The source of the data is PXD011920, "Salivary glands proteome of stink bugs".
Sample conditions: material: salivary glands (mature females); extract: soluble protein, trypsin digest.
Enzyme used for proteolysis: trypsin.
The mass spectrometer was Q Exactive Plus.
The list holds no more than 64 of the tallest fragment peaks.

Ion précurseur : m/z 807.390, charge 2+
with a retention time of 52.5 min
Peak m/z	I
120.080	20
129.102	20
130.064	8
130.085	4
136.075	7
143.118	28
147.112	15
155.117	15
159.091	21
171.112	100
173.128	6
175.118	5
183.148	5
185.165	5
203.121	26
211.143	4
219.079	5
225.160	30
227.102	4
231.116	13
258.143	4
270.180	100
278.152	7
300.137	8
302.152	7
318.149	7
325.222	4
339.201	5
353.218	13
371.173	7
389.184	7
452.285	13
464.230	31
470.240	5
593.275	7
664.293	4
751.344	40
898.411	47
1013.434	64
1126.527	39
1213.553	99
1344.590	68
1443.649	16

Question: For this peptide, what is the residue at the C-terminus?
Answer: K, that is, lysine.

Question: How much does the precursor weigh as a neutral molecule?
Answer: 1612.765 Da, obtained as 2 × (m/z − 1.00728).

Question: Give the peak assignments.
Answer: 147.11 y1 +K | 278.15 y2 +M | 464.23 y3 +W | 593.28 y4 +E | 751.34 y6 +GT | 898.41 y7 +F | 1013.43 y8 +D | 1126.53 y9 +I | 1213.55 y10 +S | 1344.59 y11 +M | 1443.65 y12 +V | 171.11 b2 +VA | 270.18 b3 +V | 129.10 y1-H2O | 130.09 y1-NH3 | 664.29 y11-NH3++ | 470.24 b5-H2O | 143.12 a2 | 203.12 VM-CO internal | 219.08 MS internal | 231.12 VM internal | 300.14 VMS-H2O internal | 302.15 AVM internal | 318.15 VMS internal | 389.18 AVMS internal | 120.08 imm(F) | 159.09 imm(W)

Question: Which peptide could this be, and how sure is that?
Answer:
1) VAVMSIDFGTEWMK (prob. 99%)